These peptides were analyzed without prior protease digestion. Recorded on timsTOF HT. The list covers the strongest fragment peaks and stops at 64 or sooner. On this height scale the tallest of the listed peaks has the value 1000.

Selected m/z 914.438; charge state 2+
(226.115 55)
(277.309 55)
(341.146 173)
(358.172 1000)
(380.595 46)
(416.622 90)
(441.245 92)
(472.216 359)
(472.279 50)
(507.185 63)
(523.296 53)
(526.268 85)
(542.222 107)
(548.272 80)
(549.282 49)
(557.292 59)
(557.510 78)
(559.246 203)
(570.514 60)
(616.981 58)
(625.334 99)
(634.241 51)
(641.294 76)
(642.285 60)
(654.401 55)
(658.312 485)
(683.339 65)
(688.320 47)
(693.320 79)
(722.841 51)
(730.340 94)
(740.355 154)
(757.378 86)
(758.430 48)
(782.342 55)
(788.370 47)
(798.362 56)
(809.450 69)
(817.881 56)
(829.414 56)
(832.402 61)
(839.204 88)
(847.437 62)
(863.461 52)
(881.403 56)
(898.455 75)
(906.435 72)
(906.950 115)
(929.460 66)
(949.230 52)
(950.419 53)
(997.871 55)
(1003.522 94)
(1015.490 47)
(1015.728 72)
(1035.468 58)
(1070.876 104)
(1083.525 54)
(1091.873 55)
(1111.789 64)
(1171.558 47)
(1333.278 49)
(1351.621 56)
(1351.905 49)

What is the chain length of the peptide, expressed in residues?
Peptide length = 17 residues.

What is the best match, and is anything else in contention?
1) LSPYSYSTTAVVSNPQN | confident, 99%

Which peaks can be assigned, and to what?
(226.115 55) [?]
(277.309 55) [?]
(341.146 173) [y3-NH3]
(358.172 1000) [y3]
(380.595 46) [?]
(416.622 90) [?]
(441.245 92) [?]
(472.216 359) [y4]
(472.279 50) [?]
(507.185 63) [?]
(523.296 53) [?]
(526.268 85) [?]
(542.222 107) [y5-NH3]
(548.272 80) [b5]
(549.282 49) [?]
(557.292 59) [?]
(557.510 78) [?]
(559.246 203) [y5]
(570.514 60) [?]
(616.981 58) [?]
(625.334 99) [?]
(634.241 51) [?]
(641.294 76) [y6-NH3]
(642.285 60) [?]
(654.401 55) [?]
(658.312 485) [y6]
(683.339 65) [?]
(688.320 47) [?]
(693.320 79) [b6-H2O]
(722.841 51) [?]
(730.340 94) [?]
(740.355 154) [y7-NH3]
(757.378 86) [y7]
(758.430 48) [?]
(782.342 55) [?]
(788.370 47) [?]
(798.362 56) [b7]
(809.450 69) [?]
(817.881 56) [?]
(829.414 56) [?]
(832.402 61) [?]
(839.204 88) [?]
(847.437 62) [?]
(863.461 52) [?]
(881.403 56) [b8-H2O]
(898.455 75) [?]
(906.435 72) [?]
(906.950 115) [?]
(929.460 66) [y9]
(949.230 52) [?]
(950.419 53) [?]
(997.871 55) [?]
(1003.522 94) [?]
(1015.490 47) [?]
(1015.728 72) [?]
(1035.468 58) [?]
(1070.876 104) [?]
(1083.525 54) [?]
(1091.873 55) [?]
(1111.789 64) [?]
(1171.558 47) [?]
(1333.278 49) [?]
(1351.621 56) [?]
(1351.905 49) [?]

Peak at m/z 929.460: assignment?
Ion y9 is the peak at m/z 929.460: the last 9 residues (TAVVSNPQN), charge 1+.

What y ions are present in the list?
y3, y4, y5, y6, y7 and y9.

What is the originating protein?
Transthyretin (Ttr, P07309), residues 131 to 147.

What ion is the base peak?
The ion observed at m/z 358.172 is y3. It represents the last 3 residues (PQN), charge 1+.